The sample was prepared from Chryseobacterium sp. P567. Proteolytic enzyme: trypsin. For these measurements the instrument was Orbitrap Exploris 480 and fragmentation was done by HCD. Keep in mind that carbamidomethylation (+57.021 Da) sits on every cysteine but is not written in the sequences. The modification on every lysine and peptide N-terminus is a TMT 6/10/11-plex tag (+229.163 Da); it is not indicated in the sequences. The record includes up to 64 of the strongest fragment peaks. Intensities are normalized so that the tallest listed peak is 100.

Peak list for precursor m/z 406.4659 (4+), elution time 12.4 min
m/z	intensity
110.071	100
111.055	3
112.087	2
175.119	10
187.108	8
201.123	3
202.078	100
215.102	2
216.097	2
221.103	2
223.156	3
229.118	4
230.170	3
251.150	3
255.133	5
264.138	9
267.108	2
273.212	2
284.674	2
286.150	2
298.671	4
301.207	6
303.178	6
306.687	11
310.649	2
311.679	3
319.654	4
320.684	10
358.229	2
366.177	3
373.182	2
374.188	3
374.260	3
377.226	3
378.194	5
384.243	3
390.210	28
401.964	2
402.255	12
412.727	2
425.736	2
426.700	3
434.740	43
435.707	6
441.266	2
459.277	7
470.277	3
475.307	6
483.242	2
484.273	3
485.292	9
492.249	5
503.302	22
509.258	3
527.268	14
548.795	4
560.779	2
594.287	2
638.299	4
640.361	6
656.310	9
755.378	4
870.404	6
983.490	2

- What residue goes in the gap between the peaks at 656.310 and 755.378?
  It works out to 99.068, which fits valine (V) (residue mass 99.068).

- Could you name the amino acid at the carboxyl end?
  R (arginine).

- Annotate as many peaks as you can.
  175.119 y1 +R; 303.178 y2 +Q; 390.210 y3 +S; 527.268 y4 +H; 264.138 y4²⁺; 656.310 y5 +E; 755.378 y6 +V; 378.194 y6²⁺; 870.404 y7 +D; 435.707 y7²⁺; 983.490 y8 +L; 492.249 y8²⁺; 560.779 y9²⁺ +H; 374.188 y9³⁺; 301.207 b1 +A; 402.255 b2 +T; 503.302 b3 +T; 640.361 b4 +H; 320.684 b4²⁺; 377.226 b5²⁺ +L; 434.740 b6²⁺ +D; 484.273 b7²⁺ +V; 548.795 b8²⁺ +E; 286.150 y2-NH3; 373.182 y3-NH3; 509.258 y4-H2O; 255.133 y4-H2O²⁺; 638.299 y5-H2O; 319.654 y5-H2O²⁺; 426.700 y7-H2O²⁺; 483.242 y8-H2O²⁺; 384.243 b2-H2O; 485.292 b3-H2O; 311.679 b4-H2O²⁺; 425.736 b6-H2O²⁺; 273.212 a1; 374.260 a2; 475.307 a3; 401.964 parent-H2O⁴⁺; 187.108 int(DV-CO); 201.123 int(LD-CO); 215.102 int(DV); 216.097 int(SQ); 223.156 int(HL-CO); 229.118 int(LD); 251.150 int(HL); 267.108 int(EH); 366.177 int(HLD); 110.071 immonium H; 112.087 immonium R-NH3; 230.170 tag ion

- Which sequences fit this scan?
  ATTHLDVEHSQR
P(correct): 99%

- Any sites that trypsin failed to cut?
  None.

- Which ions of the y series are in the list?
  y1, y2, y3, y4, y5, y6, y7, y8 and y9.

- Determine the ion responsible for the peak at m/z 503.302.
  The peak at m/z 503.302 belongs to b3, i.e. the first 3 residues (ATT), charge 1+.

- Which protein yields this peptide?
  Vgr family protein (EU348_11690, A0A411DN57, Chryseobacterium indologenes), residues 299 to 310.